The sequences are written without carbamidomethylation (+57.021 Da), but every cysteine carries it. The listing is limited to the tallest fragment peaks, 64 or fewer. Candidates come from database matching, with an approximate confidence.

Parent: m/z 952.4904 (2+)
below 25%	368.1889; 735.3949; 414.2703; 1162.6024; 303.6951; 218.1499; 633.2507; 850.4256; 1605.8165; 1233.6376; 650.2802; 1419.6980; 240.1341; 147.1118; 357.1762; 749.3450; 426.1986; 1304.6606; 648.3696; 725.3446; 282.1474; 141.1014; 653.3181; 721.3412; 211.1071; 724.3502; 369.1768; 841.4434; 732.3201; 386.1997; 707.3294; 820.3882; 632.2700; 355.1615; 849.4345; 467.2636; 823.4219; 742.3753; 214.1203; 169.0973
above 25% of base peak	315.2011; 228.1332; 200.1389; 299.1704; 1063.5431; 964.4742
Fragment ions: 147.1118 y1 | 841.4434 y7 | 315.2011 b3 | 1063.5431 b10
Ranking:
1. KSVTIGFDNTFVPM[+15.9949]GFK | tentative, 60%

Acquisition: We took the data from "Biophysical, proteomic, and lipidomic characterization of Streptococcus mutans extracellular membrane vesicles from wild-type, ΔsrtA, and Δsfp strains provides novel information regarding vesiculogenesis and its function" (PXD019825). Sample species: Streptococcus mutans serotype C. Recorded for this sample: material: cytoplasmic membrane; medium: Terleckyj defined medium; genotype: sfp deletion. Proteins were proteolysed with trypsin. Spectra were acquired on Q Exactive HF.